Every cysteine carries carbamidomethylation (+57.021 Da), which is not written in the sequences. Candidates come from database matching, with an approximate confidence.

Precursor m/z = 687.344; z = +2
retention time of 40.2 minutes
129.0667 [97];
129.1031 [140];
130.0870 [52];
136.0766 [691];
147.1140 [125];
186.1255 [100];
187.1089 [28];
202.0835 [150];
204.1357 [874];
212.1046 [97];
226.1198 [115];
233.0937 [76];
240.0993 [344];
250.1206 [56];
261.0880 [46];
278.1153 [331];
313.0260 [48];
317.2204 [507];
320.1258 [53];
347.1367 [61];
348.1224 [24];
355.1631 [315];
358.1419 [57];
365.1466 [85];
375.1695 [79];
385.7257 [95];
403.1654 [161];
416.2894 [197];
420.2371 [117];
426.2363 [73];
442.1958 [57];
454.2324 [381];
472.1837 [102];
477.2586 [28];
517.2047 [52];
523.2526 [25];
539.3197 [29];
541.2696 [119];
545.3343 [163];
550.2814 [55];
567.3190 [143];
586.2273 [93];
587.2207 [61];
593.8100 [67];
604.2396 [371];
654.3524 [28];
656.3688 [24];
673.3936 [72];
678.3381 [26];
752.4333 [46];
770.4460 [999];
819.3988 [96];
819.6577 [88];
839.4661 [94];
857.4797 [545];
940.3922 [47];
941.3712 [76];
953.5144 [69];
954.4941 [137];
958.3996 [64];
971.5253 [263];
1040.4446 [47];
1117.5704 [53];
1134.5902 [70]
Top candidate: (pyro)-QQYNSPQEVIGK, probability 99%
Mods: cyclisation to pyroglutamate on the N-terminus
Formula: C60H92N16O21
Explained intensity: 89%
Cleavages seen: 10 of 11
Source protein: Uridine 5'-monophosphate synthase (UMPS, P11172)
Residues: 430-441
Stretches of unproven order: Q1-Q2
Identified fragments: 129.10 is y1-18 | 130.09 is y1-17 | 136.08 is immonium Y | 147.11 is y1 | 186.13 is y2-18 | 187.11 is y2-17 | 202.08 is int. NS | 204.14 is y2 | 212.10 is a2 | 226.12 is int. PQ | 240.10 is b2 | 250.12 is int. YN-28 | 278.12 is int. YN | 317.22 is y3 | 347.14 is int. YNS-18 | 355.16 is int. PQE | 365.15 is int. YNS | 375.17 is a3 | 385.73 is y7^2 | 403.17 is b3 | 416.29 is y4 | 420.24 is y8-18^2 | 442.20 is int. SPQE | 454.23 is int. PQEV | 477.26 is y9-18^2 | 517.20 is b4 | 545.33 is y5 | 567.32 is int. PQEVI | 586.23 is b5-18 | 587.22 is b5-17 | 604.24 is b5 | 656.37 is y6-17 | 673.39 is y6 | 678.34 is precursor-18^2 | 752.43 is y7-18 | 770.45 is y7 | 839.47 is y8-18 | 857.48 is y8 | 940.39 is b8-18 | 941.37 is b8-17 | 953.51 is y9-18 | 954.49 is y9-17 | 958.40 is b8 | 971.53 is y9 | 1040.44 is b9-17 | 1117.57 is y10-17 | 1134.59 is y10

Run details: Taxon: Homo sapiens. Method used for fragmentation: HCD.